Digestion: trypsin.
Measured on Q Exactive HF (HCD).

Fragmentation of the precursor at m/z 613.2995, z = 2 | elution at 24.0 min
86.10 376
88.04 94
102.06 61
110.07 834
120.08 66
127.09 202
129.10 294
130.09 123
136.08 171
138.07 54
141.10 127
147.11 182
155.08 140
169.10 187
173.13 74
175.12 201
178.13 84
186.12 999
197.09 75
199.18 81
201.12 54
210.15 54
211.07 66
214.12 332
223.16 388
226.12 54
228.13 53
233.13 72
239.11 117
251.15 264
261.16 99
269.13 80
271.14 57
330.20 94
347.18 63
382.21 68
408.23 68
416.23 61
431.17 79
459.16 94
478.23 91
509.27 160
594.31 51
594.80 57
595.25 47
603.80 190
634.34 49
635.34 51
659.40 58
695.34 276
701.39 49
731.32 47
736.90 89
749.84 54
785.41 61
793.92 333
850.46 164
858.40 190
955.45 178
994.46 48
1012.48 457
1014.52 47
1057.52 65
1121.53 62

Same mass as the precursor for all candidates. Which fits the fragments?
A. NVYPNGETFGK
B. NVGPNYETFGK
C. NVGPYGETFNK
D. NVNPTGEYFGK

Selected: C, NVGPYGETFNK.

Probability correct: 99%
Identified fragments:
ion	m/z
imm(E)	102.06
imm(F)	120.08
y1-H2O	129.10
y1-NH3	130.09
imm(Y)	136.08
y1	147.11
a2	186.12
b2-NH3	197.09
b2	214.12
y2	261.16
b3	271.14
y3	408.23
y8++	478.23
y4	509.27
y6	695.34
y7	858.40
y8	955.45
y9-H2O	994.46
y9	1012.48